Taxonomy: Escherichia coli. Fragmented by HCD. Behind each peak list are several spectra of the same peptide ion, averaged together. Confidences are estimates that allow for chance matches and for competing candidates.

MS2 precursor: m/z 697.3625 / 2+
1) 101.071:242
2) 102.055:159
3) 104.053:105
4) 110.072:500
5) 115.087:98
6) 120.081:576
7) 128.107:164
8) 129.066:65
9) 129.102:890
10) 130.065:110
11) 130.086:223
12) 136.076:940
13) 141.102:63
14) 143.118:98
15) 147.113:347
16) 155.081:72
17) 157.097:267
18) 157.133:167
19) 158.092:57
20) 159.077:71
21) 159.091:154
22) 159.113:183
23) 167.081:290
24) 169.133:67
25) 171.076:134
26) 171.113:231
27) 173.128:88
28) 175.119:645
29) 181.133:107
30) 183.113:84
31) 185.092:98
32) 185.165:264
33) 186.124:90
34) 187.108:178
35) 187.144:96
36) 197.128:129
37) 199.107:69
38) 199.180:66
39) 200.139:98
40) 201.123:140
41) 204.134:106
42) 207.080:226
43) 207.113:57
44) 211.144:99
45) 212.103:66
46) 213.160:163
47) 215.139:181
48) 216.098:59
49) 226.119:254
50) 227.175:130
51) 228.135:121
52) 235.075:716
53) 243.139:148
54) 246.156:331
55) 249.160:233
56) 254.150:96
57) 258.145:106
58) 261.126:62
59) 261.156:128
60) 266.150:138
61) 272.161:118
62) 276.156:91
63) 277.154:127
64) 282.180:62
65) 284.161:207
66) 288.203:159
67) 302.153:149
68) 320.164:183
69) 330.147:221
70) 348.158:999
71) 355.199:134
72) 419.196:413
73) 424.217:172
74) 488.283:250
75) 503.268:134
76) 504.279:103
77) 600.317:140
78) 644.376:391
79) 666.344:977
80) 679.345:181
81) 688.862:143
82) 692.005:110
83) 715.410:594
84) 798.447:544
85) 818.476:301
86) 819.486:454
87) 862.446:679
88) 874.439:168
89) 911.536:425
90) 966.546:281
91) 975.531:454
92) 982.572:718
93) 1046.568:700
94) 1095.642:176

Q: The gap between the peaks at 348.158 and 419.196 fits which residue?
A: Difference 71.038, in line with alanine (A) (residue mass 71.037).

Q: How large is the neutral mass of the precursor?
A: The expression (m/z − 1.00728) × 2 evaluates to 1392.710 Da.

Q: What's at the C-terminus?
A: R = arginine.

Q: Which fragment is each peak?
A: 175.119 y1 +R | 246.156 y2 +A | 488.283 y4 +LE | 644.376 y6 +GV | 715.410 y7 +A | 862.446 y8 +M(+15.99) | 975.531 y9 +I | 1046.568 y10 +A | 235.075 b2 +M(+15.99)S | 348.158 b3 +I | 419.196 b4 +A | 158.092 y1-NH3 | 798.447 y8-CH4SO | 911.536 y9-CH4SO | 982.572 y10-CH4SO | 1095.642 y11-CH4SO | 171.076 b2-CH4SO | 284.161 b3-CH4SO | 330.147 b3-H2O | 355.199 b4-CH4SO | 207.080 a2 | 320.164 a3 | 228.135 internal AGV | 254.150 internal SIA-H2O | 272.161 internal SIA | 102.055 Imm-E | 104.053 Imm-M

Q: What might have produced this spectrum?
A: M(+15.99)SIAIM(+15.99)AGVLEAR (confidence 99%)